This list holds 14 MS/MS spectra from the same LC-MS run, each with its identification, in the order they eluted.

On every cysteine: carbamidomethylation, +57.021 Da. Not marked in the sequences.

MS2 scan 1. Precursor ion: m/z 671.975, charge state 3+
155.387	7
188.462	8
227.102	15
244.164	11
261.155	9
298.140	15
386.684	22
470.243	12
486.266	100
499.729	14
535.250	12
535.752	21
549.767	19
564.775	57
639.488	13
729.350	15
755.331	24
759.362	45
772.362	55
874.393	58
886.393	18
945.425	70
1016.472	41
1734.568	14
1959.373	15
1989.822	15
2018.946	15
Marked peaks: y(2) +NK (261.155) | y(4) +PQ (486.266) | y(7) +SGE (759.362) | y(8) +D (874.393) | y(9) +A (945.425) | y(10) +A (1016.472) | b(6) (772.362) | b(6)++ (386.684) | b(8)++ +PE (499.729) | b(9)++ +A (535.250) | b(6)-NH3 (755.331) | internal PE (227.102) | internal PEA (298.140)
Top candidate: [+43.0058]-RKAEEDPEAADSGEPQNK
Assignment confidence: probable
Molecular formula: C80H128N26O35; Monoisotopic mass: 2012.9035 Da; Source protein: Telomeric repeat-binding factor 2-interacting protein 1 (TERF2IP, Q9NYB0); Protein positions: 211-228

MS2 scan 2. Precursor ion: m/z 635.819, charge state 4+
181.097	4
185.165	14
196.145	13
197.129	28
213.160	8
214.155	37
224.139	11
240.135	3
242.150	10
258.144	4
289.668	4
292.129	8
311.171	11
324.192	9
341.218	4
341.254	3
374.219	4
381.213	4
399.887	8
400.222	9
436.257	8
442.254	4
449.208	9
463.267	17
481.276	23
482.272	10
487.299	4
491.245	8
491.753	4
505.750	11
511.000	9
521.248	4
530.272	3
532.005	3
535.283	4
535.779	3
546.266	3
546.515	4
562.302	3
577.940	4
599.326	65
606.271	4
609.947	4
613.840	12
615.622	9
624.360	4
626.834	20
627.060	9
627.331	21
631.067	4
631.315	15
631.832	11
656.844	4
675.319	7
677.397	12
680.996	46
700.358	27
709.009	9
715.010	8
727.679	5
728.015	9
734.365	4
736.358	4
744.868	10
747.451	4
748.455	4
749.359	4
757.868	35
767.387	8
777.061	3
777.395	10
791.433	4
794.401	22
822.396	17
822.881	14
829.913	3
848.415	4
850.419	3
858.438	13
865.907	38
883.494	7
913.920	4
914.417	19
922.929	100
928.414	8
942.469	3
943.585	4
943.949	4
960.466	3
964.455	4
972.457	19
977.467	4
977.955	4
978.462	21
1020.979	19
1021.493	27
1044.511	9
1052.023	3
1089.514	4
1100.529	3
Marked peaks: y(3) +QAR (374.219) | y(4) +L (487.299) | y(5) +H (624.360) | y(10)++ (599.326) | y(10)+++ (399.887) | y(11)++ +D (656.844) | y(12)++ +S (700.358) | y(13)++ +D (757.868) | y(14)++ +E (822.396) | y(15)++ +S (865.907) | y(16)++ +N (922.929) | y(16)+++ (615.622) | y(17)++ +V (972.457) | y(18)++ +P (1020.979) | y(18)+++ (680.996) | b(2) +QI (242.150) | b(3) +V (341.218) | y(13)-NH3++ (749.359) | y(16)-H2O++ (913.920) | y(16)-NH3++ (914.417) | b(2)-H2O (224.139) | b(3)-NH3 (324.192) | b(4)-NH3 (381.213) | b(5)-H2O (481.276) | b(7)-H2O (677.397) | b(8)-H2O (791.433) | a(2) (214.155) | precursor-H2O++++ (631.067) | precursor-NH3++++ (631.315) | internal IV-CO (185.165) | internal PV (197.129) | internal IV (213.160) | internal VGT-H2O (240.135) | internal VGT (258.144) | internal PVN (311.171) | y(10)+++ iso1 (400.222)
Top candidate: QIVGTPVNSEDSDTRQTSHLQAR selected as M+1
Assignment confidence: probable
Molecular formula: C103H171N35O40; Monoisotopic mass: 2538.2423 Da; Source protein: Deoxynucleotidyltransferase terminal-interacting protein 2 (DNTTIP2, Q5QJE6); Protein positions: 228-250

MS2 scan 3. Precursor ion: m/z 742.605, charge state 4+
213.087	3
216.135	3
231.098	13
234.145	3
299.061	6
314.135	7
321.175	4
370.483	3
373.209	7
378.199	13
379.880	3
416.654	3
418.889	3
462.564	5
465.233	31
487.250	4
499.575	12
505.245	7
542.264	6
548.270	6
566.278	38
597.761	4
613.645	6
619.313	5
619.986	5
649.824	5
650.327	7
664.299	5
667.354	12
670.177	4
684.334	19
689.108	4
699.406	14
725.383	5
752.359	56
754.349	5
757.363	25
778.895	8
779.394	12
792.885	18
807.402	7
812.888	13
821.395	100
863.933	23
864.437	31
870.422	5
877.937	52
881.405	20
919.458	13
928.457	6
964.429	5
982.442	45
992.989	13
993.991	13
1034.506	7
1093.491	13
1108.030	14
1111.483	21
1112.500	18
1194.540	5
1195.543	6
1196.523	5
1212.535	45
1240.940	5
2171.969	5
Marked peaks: y(2) +SK (234.145) | y(3) +S (321.175) | y(4) +G (378.199) | y(5) +S (465.233) | y(6) +T (566.278) | y(7) +W (752.359) | y(8) +E (881.405) | y(9) +T (982.442) | y(10) +E (1111.483) | y(11) +T (1212.535) | b(10)++ (649.824) | b(11)+++ +S (462.564) | b(12)++ +Q (757.363) | b(12)+++ (505.245) | b(13)++ +A (792.885) | b(14)++ +G (821.395) | b(15)++ +I (877.937) | b(16)++ +T (928.457) | b(16)+++ (619.313) | b(17)++ +E (992.989) | b(19)++ +TE (1108.030) | y(2)-H2O (216.135) | y(6)-H2O (548.270) | y(9)-H2O (964.429) | y(10)-H2O (1093.491) | y(11)-H2O (1194.540) | y(11)-H2O++ (597.761) | b(11)-H2O++ (684.334) | b(14)-NH3++ (812.888) | b(16)-H2O++ (919.458) | b(18)-H2O++ (1034.506) | internal TE-H2O (213.087) | internal TE (231.098) | b(10)++ iso1 (650.327) | y(11)-H2O iso1 (1195.543)
Top candidate: QRRVEHNQSYSQAGITETEWTSGSSK selected as M+1
Assignment confidence: probable
Molecular formula: C123H192N40O46; Monoisotopic mass: 2965.3914 Da; Source protein: Lamina-associated polypeptide 2, isoforms beta/gamma (TMPO, P42167); Protein positions: 214-239

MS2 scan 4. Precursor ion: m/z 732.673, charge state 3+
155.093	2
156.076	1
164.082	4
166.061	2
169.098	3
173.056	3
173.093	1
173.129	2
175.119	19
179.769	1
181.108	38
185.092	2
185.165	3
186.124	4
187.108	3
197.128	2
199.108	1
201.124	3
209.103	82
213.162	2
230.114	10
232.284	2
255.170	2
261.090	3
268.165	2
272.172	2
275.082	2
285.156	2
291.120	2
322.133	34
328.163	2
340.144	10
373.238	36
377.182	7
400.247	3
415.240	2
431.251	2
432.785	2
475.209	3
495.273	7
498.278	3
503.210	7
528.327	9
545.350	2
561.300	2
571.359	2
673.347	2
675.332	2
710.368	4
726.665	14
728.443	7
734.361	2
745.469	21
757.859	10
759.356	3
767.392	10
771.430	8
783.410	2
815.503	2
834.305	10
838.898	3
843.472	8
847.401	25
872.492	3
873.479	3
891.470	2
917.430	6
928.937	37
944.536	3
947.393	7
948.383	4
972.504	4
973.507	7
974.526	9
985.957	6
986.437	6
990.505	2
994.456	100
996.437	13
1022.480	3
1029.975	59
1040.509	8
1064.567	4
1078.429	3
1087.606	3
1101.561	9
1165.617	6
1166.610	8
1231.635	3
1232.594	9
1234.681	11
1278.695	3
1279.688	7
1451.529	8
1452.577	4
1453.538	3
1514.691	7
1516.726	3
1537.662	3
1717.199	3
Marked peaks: y(1) +R (175.119) | y(4) +LTR (545.350) | y(6) +TV (745.469) | y(6)++ (373.238) | y(8)++ +ED (495.273) | y(12)++ (710.368) | y(13)++ +N (767.392) | y(14)++ +C (847.401) | y(15)++ +Y (928.937) | y(16)++ +M (994.456) | y(17)++ +A (1029.975) | b(2) +HA (209.103) | b(3) +M (340.144) | b(4) +Y (503.210) | b(7) +CNG (834.305) | b(8) +L (947.393) | b(9) +M (1078.429) | b(12) +EED (1451.529) | y(3)-NH3 (415.240) | y(4)-NH3 (528.327) | y(6)-NH3 (728.443) | y(7)-NH3 (843.472) | y(8)-NH3 (972.504) | y(9)-NH3 (1101.561) | y(10)-NH3 (1232.594) | y(11)-NH3++ (673.347) | y(14)-NH3++ (838.898) | b(3)-H2O (322.133) | a(2) (181.108) | precursor-H2O+++ (726.665) | internal TV-CO (173.129) | internal VL-CO (185.165) | internal TV (201.124) | internal VL (213.162) | internal ME (261.090) | internal CN (275.082) | internal NGL (285.156)
Top candidate: HAMYCNGLMEEDTVLTRR
Assignment confidence: secure
Molecular formula: C90H146N28O30S3; Monoisotopic mass: 2194.9922 Da; Source protein: BRCA1-A complex subunit RAP80 (UIMC1, Q96RL1); Protein positions: 520-537

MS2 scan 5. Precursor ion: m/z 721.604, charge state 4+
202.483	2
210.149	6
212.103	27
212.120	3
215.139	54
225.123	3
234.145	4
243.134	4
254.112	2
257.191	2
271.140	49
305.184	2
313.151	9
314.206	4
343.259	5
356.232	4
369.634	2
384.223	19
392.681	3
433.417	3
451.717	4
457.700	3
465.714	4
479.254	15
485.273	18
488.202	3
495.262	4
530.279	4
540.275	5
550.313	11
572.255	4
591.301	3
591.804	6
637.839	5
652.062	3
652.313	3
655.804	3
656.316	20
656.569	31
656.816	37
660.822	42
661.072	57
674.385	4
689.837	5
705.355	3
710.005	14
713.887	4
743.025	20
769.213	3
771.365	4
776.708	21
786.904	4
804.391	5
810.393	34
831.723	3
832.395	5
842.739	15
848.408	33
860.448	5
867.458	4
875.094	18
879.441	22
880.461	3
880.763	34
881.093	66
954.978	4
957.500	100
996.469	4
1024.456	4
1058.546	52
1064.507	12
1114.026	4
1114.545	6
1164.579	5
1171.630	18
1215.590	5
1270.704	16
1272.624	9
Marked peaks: y(2) +SK (234.145) | y(3) +A (305.184) | y(5) +SS (479.254) | y(20)++ (1064.507) | y(20)+++ (710.005) | y(21)++ +V (1114.026) | y(21)+++ (743.025) | y(22)++ +T (1164.579) | y(22)+++ (776.708) | y(23)+++ +T (810.393) | y(24)+++ +N (848.408) | y(25)+++ +P (880.763) | y(25)++++ (660.822) | b(2) +EI (243.134) | b(6) (656.316) | y(18)-H2O++ (954.978) | b(2)-H2O (225.123) | a(2) (215.139) | internal PNT (313.151) | y(25)++++ iso1 (661.072) | y(25)+++ iso1 (881.093)
Top candidate: EIPNTTVSNFRGSMGNSIMRPNSSASK selected as M+1
Assignment confidence: probable
Molecular formula: C118H196N38O42S2; Monoisotopic mass: 2881.3811 Da; Source protein: Zinc finger protein 462 (ZNF462, Q96JM2); Protein positions: 311-337

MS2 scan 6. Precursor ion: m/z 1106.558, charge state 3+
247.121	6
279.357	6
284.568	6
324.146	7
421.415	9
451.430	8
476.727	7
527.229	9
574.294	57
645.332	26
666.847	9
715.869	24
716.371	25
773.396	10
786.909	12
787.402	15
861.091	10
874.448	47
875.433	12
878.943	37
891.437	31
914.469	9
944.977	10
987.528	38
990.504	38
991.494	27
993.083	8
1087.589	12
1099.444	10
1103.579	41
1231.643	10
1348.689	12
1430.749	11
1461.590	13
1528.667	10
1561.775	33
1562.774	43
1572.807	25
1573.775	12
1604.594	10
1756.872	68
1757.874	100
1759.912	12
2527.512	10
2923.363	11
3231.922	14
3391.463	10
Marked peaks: y(5) (574.294) | y(6) +A (645.332) | y(7) +Q (773.396) | y(8) +T (874.448) | y(9) +I (987.528) | y(15) (1572.807) | y(15)++ (786.909) | y(17) +PS (1756.872) | y(17)++ (878.943) | b(8) (891.437) | b(9) +V (990.504) | b(10) +I (1103.579) | b(11) +Q (1231.643) | b(13) +QA (1430.749) | b(13)++ (715.869) | b(14) +M (1561.775) | b(13)++ iso1 (716.371) | b(14) iso1 (1562.774) | y(17) iso1 (1757.874)
Top candidate: LPNHDTNVVIQQAMPSPQSSSVITQAPSTNR
Assignment confidence: probable
Molecular formula: C139H229N43O49S; Monoisotopic mass: 3316.6470 Da; Source protein: Cyclic AMP-responsive element-binding protein 5 (CREB5, Q02930); Protein positions: 122-152

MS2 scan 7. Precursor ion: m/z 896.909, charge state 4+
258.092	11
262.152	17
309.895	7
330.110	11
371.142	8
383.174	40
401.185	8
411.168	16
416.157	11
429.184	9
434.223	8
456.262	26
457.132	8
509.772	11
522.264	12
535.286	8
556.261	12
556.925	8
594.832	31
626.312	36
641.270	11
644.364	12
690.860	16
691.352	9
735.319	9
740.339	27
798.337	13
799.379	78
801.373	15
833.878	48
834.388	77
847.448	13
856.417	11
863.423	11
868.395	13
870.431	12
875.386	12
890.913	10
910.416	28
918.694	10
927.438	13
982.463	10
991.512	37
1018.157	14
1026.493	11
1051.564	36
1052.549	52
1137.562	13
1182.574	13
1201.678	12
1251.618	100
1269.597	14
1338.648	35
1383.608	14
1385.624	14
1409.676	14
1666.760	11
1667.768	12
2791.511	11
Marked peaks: y(4) (434.223) | y(7) +PMH (799.379) | y(8) +Q (927.438) | y(9) +V (1026.493) | y(11) +PQ (1251.618) | y(11)++ (626.312) | y(12) +S (1338.648) | y(13) +A (1409.676) | y(15) +PC (1666.760) | y(15)++ (833.878) | y(15)+++ (556.261) | y(16)++ +N (890.913) | y(8)-NH3 (910.416) | y(18)-NH3++ (982.463) | b(3)-H2O (371.142) | internal PCAS (416.157) | internal PCASPQ (641.270) | y(15)++ iso1 (834.388) | y(15) iso1 (1667.768)
Top candidate: [+42.0106]-QMSVNSSIMGMQGPNLSNPCASPQVQPMHSEAK
Assignment confidence: probable
Molecular formula: C146H238N44O51S5; Monoisotopic mass: 3583.5986 Da; Source protein: Cyclic AMP-responsive element-binding protein 5 (CREB5, Q02930); Protein positions: 201-233

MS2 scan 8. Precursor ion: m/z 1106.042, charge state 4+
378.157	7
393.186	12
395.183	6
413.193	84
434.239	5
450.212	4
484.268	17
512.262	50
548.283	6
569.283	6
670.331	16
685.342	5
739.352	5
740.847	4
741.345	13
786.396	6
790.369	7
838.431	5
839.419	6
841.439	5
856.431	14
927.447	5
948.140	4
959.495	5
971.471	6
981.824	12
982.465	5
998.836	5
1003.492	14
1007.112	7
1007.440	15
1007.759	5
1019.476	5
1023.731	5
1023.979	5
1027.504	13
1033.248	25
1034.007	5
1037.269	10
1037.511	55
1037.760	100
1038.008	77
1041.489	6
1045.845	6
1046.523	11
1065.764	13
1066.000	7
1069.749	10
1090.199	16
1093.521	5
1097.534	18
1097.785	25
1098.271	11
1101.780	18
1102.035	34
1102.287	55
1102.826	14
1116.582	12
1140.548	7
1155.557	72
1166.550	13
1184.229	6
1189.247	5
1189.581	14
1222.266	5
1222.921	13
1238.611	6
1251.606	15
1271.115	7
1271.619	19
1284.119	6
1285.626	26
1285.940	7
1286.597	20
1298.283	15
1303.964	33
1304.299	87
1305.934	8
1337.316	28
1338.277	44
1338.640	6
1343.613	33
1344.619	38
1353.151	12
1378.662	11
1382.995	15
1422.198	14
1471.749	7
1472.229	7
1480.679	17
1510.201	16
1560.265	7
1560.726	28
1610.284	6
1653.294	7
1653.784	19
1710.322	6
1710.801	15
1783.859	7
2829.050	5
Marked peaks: y(3) +TWK (434.239) | y(4) +N (548.283) | y(5) +H (685.342) | y(6) +T (786.396) | y(8) +AN (971.471) | y(10) +PS (1155.557) | y(11) +M (1286.597) | y(12) +G (1343.613) | y(13) +H (1480.679) | y(13)++ (740.847) | y(14)++ +V (790.369) | y(23)++ (1271.115) | y(30)++ (1653.294) | y(32)+++ +FL (1189.247) | y(33)+++ +V (1222.266) | y(36)+++ +GTS (1303.964) | b(3) +FQH (413.193) | b(4) +V (512.262) | b(5) +G (569.283) | b(6) +T (670.331) | b(8) +SV (856.431) | b(9) +F (1003.492) | b(10) +L (1116.582) | b(26)+++ (948.140) | b(29)+++ +VHG (1045.845) | y(9)-NH3 (1041.489) | b(3)-H2O (395.183) | b(7)-H2O (739.352) | b(8)-H2O (838.431) | a(4) (484.268) | precursor-NH3++++ (1101.780) | precursor-NH3++++ iso1 (1102.035) | precursor-NH3++++ iso2 (1102.287) | y(32)+++ iso1 (1189.581) | y(23)++ iso1 (1271.619) | y(36)+++ iso1 (1304.299) | y(12) iso1 (1344.619) | y(30)++ iso1 (1653.784)
Top candidate: FQHVGTSVFLSVTGEQYGSPIRGQHEVHGMPSANTHNTWK
Assignment confidence: probable
Molecular formula: C195H290N58O59S; Monoisotopic mass: 4420.1196 Da; Source protein: Stromal cell-derived factor 2-like protein 1 (SDF2L1, Q9HCN8); Protein positions: 162-201

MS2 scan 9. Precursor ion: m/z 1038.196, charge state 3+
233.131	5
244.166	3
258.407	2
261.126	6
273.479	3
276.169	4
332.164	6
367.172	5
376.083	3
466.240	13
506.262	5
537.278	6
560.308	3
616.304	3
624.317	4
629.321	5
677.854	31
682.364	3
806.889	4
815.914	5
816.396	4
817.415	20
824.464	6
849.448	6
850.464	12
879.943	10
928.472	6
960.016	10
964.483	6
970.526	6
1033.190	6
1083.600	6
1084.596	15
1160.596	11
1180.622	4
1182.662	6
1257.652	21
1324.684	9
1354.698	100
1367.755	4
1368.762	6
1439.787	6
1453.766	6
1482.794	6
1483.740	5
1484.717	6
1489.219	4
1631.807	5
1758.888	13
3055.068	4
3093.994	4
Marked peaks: y(5) (506.262) | y(8) +PVD (817.415) | y(9) +F (964.483) | y(11) +PV (1160.596) | y(12) +P (1257.652) | y(12)++ (629.321) | y(13) +P (1354.698) | y(13)++ (677.854) | y(14) +K (1482.794) | b(4) (367.172) | b(5) +V (466.240) | b(6) +A (537.278) | b(7) +S (624.317) | b(14) (1483.740) | b(16) +FK (1758.888) | b(16)++ (879.943) | b(17)++ +P (928.472) | b(15)-H2O++ (806.889) | internal FK (276.169)
Top candidate: HASAVASKEDSWTLFKPPPVFPVDNSSAK
Assignment confidence: probable
Molecular formula: C142H214N36O43; Monoisotopic mass: 3111.5665 Da; Source protein: FMR1-interacting protein NUFIP2 (NUFIP2, Q7Z417); Protein positions: 323-351

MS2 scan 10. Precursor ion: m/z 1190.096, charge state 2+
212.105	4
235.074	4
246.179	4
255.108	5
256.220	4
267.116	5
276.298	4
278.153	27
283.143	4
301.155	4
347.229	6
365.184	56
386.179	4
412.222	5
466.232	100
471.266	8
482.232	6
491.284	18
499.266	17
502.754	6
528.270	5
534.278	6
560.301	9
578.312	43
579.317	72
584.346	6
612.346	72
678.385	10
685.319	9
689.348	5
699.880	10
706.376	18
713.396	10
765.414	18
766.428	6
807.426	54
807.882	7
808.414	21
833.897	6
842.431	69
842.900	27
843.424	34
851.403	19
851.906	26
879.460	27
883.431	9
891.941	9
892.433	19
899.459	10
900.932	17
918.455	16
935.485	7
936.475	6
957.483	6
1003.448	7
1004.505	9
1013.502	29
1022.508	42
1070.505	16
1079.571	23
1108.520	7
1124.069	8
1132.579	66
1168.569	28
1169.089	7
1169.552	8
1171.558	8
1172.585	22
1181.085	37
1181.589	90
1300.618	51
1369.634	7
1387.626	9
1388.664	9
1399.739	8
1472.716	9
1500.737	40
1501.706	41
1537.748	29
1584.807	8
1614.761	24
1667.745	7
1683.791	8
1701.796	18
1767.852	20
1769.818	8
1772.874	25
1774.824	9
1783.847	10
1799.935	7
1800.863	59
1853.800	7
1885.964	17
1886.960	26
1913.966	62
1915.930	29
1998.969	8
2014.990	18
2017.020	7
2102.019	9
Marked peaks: y(2) +MK (278.153) | y(3) +S (365.184) | y(4) +T (466.232) | y(5) +I (579.317) | y(6) +V (678.385) | y(7) +S (765.414) | y(8) +N (879.460) | y(10) +SL (1079.571) | y(15) (1537.748) | y(16)++ +E (833.897) | y(17) +T (1767.852) | y(21)++ (1132.579) | b(3) +DRN (386.179) | b(4) +I (499.266) | b(5) +I (612.346) | b(6) +T (713.396) | b(7) +E (842.431) | b(8) +G (899.459) | b(9) +N (1013.502) | b(10) +G (1070.505) | b(11) +T (1171.558) | b(12) +E (1300.618) | b(13) +S (1387.626) | b(14) +L (1500.737) | b(15) +N (1614.761) | b(15)++ (807.882) | b(16) +S (1701.796) | b(16)++ (851.403) | b(17) +V (1800.863) | b(17)++ (900.932) | b(18) +I (1913.966) | b(18)++ (957.483) | b(19) +T (2014.990) | b(20) +S (2102.019) | y(21)-NH3++ (1124.069) | b(2)-NH3 (255.108) | b(4)-NH3 (482.232) | b(13)-H2O (1369.634) | b(13)-H2O++ (685.319) | b(16)-H2O (1683.791) | b(16)-NH3++ (842.900) | b(17)-NH3 (1783.847) | b(17)-H2O++ (891.941) | b(17)-NH3++ (892.433) | b(21)-NH3++ (1108.520) | a(4) (471.266) | a(5) (584.346) | a(17) (1772.874) | a(18) (1885.964) | precursor-H2O++ (1181.085) | precursor-NH3++ (1181.589) | b(16)++ iso1 (851.906) | a(18) iso1 (1886.960)
Top candidate: DRNIITEGNGTESLNSVITSMK
Assignment confidence: secure
Molecular formula: C97H167N29O38S; Monoisotopic mass: 2378.1748 Da; Source protein: Remodeling and spacing factor 1 (RSF1, Q96T23); Protein positions: 477-498

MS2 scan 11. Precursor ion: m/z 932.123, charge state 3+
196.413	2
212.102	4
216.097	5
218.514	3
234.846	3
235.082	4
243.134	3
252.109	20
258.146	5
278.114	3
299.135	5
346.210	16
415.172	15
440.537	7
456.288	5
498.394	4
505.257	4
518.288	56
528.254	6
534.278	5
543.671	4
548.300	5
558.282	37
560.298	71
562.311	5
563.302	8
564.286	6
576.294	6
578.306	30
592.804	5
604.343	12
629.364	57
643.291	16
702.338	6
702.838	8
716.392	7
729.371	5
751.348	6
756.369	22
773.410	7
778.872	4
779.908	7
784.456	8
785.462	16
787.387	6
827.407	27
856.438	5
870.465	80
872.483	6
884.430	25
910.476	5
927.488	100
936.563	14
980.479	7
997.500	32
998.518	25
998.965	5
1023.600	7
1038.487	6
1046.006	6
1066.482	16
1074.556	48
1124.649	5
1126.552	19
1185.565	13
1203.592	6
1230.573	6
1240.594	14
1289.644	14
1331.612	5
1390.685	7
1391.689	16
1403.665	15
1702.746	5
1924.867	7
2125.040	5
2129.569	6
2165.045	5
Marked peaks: y(3) +AQK (346.210) | y(6) +PSV (629.364) | y(7) +S (716.392) | y(8) +G (773.410) | y(9) +P (870.465) | y(10) +G (927.488) | y(11) +F (1074.556) | y(13) +SQ (1289.644) | y(14) +T (1390.685) | b(2) +NH (252.109) | b(3) +Y (415.172) | b(4) +L (528.254) | b(5) +D (643.291) | b(6) +L (756.369) | b(7) +A (827.407) | b(8) +G (884.430) | b(9) +I (997.500) | b(10) +E (1126.552) | b(11) +N (1240.594) | b(12) +Y (1403.665) | b(12)++ (702.338) | y(2)-NH3 (258.146) | y(10)-NH3 (910.476) | y(12)-H2O++ (592.804) | b(2)-NH3 (235.082) | b(9)-NH3 (980.479) | b(15)-NH3 (1702.746) | internal GPG (212.102) | internal SQ (216.097) | internal IE (243.134) | internal NY (278.114) | internal GPGS (299.135) | b(12)++ iso1 (702.838) | y(14) iso1 (1391.689)
Top candidate: NHYLDLAGIENYTSQFGPGSPSVAQK selected as M+1
Assignment confidence: probable
Molecular formula: C124H185N33O41; Monoisotopic mass: 2792.3406 Da; Source protein: Protein naked cuticle homolog 1 (NKD1, Q969G9); Protein positions: 257-282

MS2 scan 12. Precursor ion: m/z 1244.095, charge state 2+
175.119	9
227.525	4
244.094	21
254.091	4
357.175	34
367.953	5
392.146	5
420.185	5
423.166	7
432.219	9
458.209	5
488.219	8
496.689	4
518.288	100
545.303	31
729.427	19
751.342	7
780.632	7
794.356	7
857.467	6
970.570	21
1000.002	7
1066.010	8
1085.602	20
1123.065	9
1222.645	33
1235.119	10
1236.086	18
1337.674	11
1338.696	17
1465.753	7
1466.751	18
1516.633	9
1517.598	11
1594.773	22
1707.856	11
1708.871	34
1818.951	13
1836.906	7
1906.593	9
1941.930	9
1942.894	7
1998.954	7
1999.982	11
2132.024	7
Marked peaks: y(1) +R (175.119) | y(3) +QE (432.219) | y(4) +L (545.303) | y(6) +AI (729.427) | y(7) +Q (857.467) | y(8) +L (970.570) | y(9) +D (1085.602) | y(10) +H (1222.645) | y(11) +D (1337.674) | y(12) +Q (1465.753) | y(13) +E (1594.773) | y(14) +L (1707.856) | y(15) +Q[+0.9840] (1836.906) | y(16) +Y (1999.982) | y(17)++ +M (1066.010) | b(2) +NE (244.094) | b(3) +L (357.175) | b(4) +M (488.219) | b(12) (1517.598) | b(16) (1942.894)
Top candidate: NELMYQ[+0.9840]LEQDHDLQAILQER
Assignment confidence: secure
Molecular formula: C106H167N29O38S; Monoisotopic mass: 2486.1748 Da; Source protein: ATP-dependent RNA helicase A (DHX9, Q08211); Protein positions: 366-385

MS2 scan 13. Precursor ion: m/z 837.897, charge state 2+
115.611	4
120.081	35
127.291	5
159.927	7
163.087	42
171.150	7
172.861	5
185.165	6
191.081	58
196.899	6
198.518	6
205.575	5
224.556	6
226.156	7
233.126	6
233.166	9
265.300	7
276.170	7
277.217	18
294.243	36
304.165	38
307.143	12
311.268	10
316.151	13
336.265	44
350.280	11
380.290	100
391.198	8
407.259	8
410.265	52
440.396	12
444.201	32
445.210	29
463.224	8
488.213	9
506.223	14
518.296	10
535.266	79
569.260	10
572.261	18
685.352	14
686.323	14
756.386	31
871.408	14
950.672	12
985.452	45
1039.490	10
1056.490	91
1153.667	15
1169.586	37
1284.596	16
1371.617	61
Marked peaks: y(2) +CK (307.143) | y(3) +H (444.201) | y(4) +Q (572.261) | y(5) +L (685.352) | y(6) +A (756.386) | y(7) +D (871.408) | y(8) +N (985.452) | y(9) +A (1056.490) | y(10) +I (1169.586) | y(11) +D (1284.596) | y(12) +S (1371.617) | y(12)++ (686.323) | b(1) +[+43.0058]-F (191.081) | b(2) +I (304.165) | b(3) +S (391.198) | b(4) +D (506.223) | b(4)-H2O (488.213) | a(1) (163.087) | a(2) (276.170) | internal ISD (316.151) | imm(F) (120.081)
Top candidate: [+43.0058]-FISDIANDALQHCK
Assignment confidence: secure
Molecular formula: C71H111N21O24S; Monoisotopic mass: 1673.7832 Da; Source protein: Transcription initiation factor TFIID subunit 10 (TAF10, Q12962); Protein positions: 162-175

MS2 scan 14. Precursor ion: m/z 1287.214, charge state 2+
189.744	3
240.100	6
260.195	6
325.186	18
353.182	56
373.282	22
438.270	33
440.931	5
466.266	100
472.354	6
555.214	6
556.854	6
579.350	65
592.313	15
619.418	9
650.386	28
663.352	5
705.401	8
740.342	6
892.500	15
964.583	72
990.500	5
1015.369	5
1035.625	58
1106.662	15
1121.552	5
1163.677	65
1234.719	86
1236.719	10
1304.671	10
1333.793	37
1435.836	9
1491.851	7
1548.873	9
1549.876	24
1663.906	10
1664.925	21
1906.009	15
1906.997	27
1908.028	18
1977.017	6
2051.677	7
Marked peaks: y(2) +LK (260.195) | y(3) +I (373.282) | y(4) +V (472.354) | y(5) +F (619.418) | y(8) +PTF (964.583) | y(9) +A (1035.625) | y(10) +A (1106.662) | y(11) +G (1163.677) | y(12) +A (1234.719) | y(13) +V (1333.793) | y(15) +GT (1491.851) | y(16) +G (1548.873) | y(17) +D (1663.906) | y(19) +NQ (1906.009) | y(20) +A (1977.017) | b(2)-NH3 (240.100) | b(3)-NH3 (353.182) | b(4)-NH3 (466.266) | b(5)-NH3 (579.350) | b(6)-NH3 (650.386) | b(8)-NH3 (892.500) | b(11)-NH3 (1121.552) | internal PTFFV (592.313) | internal PTFFVI (705.401) | y(16) iso1 (1549.876) | y(19) iso1 (1906.997)
Top candidate: QQIILANQDGGTVAGAAPTFFVILK selected as M+1
Assignment confidence: probable
Molecular formula: C118H190N30O34; Monoisotopic mass: 2571.4061 Da; Source protein: MAX gene-associated protein (MGA, Q8IWI9); Protein positions: 5-29

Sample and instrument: The origin of the sample is Homo sapiens. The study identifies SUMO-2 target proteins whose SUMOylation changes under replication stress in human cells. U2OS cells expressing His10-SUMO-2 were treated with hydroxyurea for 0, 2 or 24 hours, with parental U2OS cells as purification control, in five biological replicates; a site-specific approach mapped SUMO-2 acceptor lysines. Experimental condition: strain: U2OS; treatment: untreated; time: 0 h; extract: His10-SUMO-2 conjugate purification (denaturing). Enzyme: trypsin. Frag. method: HCD.